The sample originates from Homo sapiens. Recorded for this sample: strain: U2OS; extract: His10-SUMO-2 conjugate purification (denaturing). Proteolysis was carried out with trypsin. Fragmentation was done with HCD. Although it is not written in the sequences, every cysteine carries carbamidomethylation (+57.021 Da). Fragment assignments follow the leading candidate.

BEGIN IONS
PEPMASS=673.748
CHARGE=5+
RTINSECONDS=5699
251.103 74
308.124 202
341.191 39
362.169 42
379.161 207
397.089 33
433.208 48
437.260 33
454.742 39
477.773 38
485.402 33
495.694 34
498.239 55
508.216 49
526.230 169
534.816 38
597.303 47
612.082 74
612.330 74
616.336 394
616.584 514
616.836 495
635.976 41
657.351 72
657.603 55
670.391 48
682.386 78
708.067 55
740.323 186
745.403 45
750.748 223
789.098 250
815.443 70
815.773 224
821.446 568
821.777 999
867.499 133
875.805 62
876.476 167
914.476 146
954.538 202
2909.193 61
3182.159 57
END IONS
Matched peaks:
341.19,y3 +HGK
682.39,y6 +VEL
867.50,y8 +GK
954.54,y9 +S
477.77,y9 2+
708.07,y19 3+
750.75,y20 3+ +Q
789.10,y21 3+ +D
821.45,y22 3+ +P
875.81,y23 3+ +Y
308.12,b3 +SGY
379.16,b4 +A
526.23,b5 +F
740.32,b7 +VD
508.22,b5-H2O
498.24,a5
362.17,FVD internal
433.21,AFVD internal
821.78,y22 3+ iso1
ID: SGYAFVDYPDQNWAIRAIETLSGKVELHGK
Assignment confidence: 90%
Alternatives: nothing close
PTMs: none | Calculated monoisotopic mass: 3363.6888 Da | Intensity explained: 56% | Protein match: Insulin-like growth factor 2 mRNA-binding protein 2 (IGF2BP2, Q9Y6M1) | Observed mass: 3363.704 Da | Order not fixed by the main ion series: S1-Y3, V6-D7, N12-L21, G23-K24, V25-L27, H28-K30